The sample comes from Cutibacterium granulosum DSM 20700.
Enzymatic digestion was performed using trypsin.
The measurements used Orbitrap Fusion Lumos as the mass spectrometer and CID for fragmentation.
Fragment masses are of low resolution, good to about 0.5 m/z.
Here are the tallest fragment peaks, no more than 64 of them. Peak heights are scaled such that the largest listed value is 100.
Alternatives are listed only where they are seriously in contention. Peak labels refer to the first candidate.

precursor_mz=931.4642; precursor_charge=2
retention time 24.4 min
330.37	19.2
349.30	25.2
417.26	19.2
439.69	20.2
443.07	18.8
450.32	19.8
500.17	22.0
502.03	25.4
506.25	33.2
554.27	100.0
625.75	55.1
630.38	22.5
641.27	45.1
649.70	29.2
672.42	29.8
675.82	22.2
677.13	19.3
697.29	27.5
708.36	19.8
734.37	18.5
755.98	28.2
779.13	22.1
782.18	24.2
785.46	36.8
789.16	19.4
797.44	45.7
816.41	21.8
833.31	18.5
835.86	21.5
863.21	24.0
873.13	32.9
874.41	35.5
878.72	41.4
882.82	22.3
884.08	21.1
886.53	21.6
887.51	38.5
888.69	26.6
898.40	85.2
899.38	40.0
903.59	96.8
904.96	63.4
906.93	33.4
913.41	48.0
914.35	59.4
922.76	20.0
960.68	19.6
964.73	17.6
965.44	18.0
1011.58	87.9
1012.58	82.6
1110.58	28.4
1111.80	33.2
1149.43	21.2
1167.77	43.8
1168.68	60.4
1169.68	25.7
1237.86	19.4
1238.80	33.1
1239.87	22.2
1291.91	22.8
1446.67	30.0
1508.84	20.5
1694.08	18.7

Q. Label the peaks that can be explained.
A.
y4+	417.26
y10++	506.25
y5+	554.27
b7-H2O+	677.13
b8-H2O+	734.37
y16++	755.98
y8+	797.44
b9-H2O+	833.31
y9+	898.40
y9+ isotope	899.38
precursor-H2O++	922.76
b10+	964.73
y10+	1011.58
y11+	1110.58
y12+	1167.77
b13+	1237.86
y13+	1238.80
y13+ isotope	1239.87

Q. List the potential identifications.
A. SYTGSQAGVITTAAHGNAR
Posterior probability: 99%

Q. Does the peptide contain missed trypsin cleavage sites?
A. Missed sites: 0.

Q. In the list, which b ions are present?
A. b10 and b13.